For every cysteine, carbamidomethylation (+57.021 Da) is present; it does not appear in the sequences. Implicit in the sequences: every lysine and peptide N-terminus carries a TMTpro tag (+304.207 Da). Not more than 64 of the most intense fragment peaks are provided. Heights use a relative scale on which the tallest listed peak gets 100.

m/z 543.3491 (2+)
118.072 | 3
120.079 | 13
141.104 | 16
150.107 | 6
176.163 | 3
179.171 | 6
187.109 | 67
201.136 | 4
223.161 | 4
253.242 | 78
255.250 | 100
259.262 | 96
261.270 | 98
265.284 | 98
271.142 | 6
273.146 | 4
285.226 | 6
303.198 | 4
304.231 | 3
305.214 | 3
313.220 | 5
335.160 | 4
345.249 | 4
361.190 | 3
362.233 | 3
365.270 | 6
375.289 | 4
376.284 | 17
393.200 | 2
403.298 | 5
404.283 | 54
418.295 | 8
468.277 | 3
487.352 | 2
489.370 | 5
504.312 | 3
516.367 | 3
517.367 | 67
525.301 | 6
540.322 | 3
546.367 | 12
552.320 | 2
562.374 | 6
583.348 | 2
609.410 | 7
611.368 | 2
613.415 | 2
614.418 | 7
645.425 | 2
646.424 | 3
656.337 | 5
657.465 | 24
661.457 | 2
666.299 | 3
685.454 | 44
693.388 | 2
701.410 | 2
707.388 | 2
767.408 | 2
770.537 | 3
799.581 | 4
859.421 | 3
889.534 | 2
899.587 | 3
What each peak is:
mz,ion
187.109,y2
404.283,b1
517.367,b2
614.418,b3
685.454,b4
899.587,b6
376.284,a1
489.370,a2
657.465,a4
305.214,intact tag
Best candidate: VLPALTPA (95%)
Modifications: only the fixed ones | Error: +1.8 ppm | Cleavages seen: 5 of 7 | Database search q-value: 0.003 | Precursor neutral mass: 1084.684 Da

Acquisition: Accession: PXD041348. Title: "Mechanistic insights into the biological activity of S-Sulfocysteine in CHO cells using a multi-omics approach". The analysed material came from Cricetulus griseus. Conditions of this sample: run type: fraction series; strain: CHO-K1 GS; material: cells; extract: tryptic peptides, high pH reversed-phase fraction; fraction: fraction 3. Protease: trypsin. Instrument for these spectra: timsTOF Pro.